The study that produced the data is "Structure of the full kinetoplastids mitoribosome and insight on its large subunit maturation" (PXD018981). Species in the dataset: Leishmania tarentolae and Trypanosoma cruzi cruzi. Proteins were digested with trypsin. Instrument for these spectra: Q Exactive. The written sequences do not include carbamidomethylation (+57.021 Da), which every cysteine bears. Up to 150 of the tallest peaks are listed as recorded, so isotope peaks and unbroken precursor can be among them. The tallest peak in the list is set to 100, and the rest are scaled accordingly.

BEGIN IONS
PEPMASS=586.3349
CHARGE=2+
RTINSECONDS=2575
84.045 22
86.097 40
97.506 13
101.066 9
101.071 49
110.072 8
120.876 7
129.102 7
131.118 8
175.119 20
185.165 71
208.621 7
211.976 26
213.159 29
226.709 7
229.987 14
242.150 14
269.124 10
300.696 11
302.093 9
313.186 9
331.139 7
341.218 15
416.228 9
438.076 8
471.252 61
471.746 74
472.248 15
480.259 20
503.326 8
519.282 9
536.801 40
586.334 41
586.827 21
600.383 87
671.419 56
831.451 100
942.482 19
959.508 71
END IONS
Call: VLQCAPSKLR
Match confidence: almost certain, 99%
Modified residues: only the fixed ones; Formula: C50H90N16O14S; Precursor error: +0.8 ppm; Share of listed intensity explained: 84%; Bonds covered: 7 of 9; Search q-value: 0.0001; Species: Trypanosoma cruzi; Residues the ladder does not order: S7-L9
Fragment assignments:
y7: 831.451
y5: 600.383
y8-NH3(2+): 471.746
y8: 959.508
a2: 185.165
y8-H2O(2+): 471.252
y6: 671.419
imm(Q): 101.071
parent(2+): 586.334
y9(2+): 536.801
imm(L/I): 86.097
b2: 213.159
imm(Q-NH3): 84.045
y8(2+): 480.259
y1: 175.119
y8-NH3: 942.482
y8-NH3(2+)+i: 472.248
b3: 341.218
int(LQ): 242.150
y5(2+): 300.696
int(PSK): 313.186
y7(2+): 416.228
y4: 503.326